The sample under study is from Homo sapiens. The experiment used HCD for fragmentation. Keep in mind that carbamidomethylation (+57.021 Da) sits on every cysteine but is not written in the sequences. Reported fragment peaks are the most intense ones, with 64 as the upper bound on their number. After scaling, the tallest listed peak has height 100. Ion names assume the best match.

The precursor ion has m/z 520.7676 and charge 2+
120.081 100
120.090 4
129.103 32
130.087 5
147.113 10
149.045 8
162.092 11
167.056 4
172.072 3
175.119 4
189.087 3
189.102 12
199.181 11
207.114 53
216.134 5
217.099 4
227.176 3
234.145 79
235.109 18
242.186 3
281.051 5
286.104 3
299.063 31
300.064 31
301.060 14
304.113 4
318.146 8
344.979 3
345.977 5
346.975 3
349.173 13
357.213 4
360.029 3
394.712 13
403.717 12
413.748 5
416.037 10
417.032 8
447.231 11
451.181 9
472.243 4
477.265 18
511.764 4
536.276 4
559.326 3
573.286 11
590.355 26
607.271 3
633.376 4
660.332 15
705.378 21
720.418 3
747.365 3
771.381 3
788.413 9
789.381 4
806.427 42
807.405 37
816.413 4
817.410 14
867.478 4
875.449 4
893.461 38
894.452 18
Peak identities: 120.081 -> imm(F), 234.145 -> y2, 207.114 -> a2, 806.427 -> y7, 893.461 -> y8, 129.103 -> y1-H2O, 590.355 -> y5, 705.378 -> y6, 477.265 -> y4, 235.109 -> b2, 349.173 -> y3, 394.712 -> y7-H2O²⁺, 403.717 -> y7²⁺, 447.231 -> y8²⁺, 147.113 -> y1, 451.181 -> b4, 788.413 -> y7-H2O, 318.146 -> b3-H2O, 130.087 -> y1-NH3, 216.134 -> y2-H2O, 511.764 -> p-H2O²⁺, 789.381 -> b7-H2O, 472.243 -> internal DIKD, 304.113 -> internal STD, 217.099 -> b2-H2O, 357.213 -> internal DIK, 875.449 -> y8-H2O, 286.104 -> internal STD-H2O, 189.087 -> internal ST, 242.186 -> internal IK
Putative IDs:
- FSTDIKDSK, probability 99%
Modified residues: none
Error: +2.0 ppm
Share of listed intensity explained: 65%
Bond coverage: 8 of 8
Source protein: Plastin-2 (LCP1, P13796)
Taxon: Homo sapiens
Neutral mass: 1039.521 Da